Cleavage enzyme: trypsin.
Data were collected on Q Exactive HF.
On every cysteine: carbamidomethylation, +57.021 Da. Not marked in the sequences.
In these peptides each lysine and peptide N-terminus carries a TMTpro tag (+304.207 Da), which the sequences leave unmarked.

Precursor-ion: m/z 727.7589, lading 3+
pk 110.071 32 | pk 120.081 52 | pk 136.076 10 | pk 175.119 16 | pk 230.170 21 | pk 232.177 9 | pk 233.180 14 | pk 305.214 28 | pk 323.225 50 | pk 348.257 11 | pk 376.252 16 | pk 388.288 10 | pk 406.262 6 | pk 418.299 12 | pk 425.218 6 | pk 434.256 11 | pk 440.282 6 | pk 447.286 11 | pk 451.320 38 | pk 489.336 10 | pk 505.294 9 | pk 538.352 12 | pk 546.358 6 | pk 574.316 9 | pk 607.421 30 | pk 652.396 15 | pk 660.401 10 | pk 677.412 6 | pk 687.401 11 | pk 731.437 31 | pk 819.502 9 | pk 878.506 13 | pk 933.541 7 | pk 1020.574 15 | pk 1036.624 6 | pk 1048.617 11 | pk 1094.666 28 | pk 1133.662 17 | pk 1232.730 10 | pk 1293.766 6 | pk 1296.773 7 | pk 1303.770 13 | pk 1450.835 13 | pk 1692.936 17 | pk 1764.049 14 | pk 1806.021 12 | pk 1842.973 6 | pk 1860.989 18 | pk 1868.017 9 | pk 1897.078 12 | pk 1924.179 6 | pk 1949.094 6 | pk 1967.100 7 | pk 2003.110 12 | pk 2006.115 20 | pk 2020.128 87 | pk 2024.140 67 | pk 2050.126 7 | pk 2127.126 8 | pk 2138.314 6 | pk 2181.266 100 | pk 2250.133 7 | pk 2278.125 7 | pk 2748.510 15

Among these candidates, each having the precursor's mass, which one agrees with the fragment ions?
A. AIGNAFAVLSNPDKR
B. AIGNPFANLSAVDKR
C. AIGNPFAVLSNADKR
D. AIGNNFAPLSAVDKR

A
Matched b and y ions per candidate: 18 for A, 8 for B, 8 for C and 8 for D.

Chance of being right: 0.99
Peak annotations:
120.08,imm. F
175.12,y1
305.21,intact tag
348.26,a1
376.25,b1
489.34,b2
546.36,b3
607.42,y2
660.40,b4
731.44,b5
819.50,y4
878.51,b6
933.54,y5
1020.57,y6
1048.62,b8
1133.66,y7
1232.73,y8
1303.77,y9
1450.84,y10
1692.94,y13
1806.02,y14
2181.27,precursor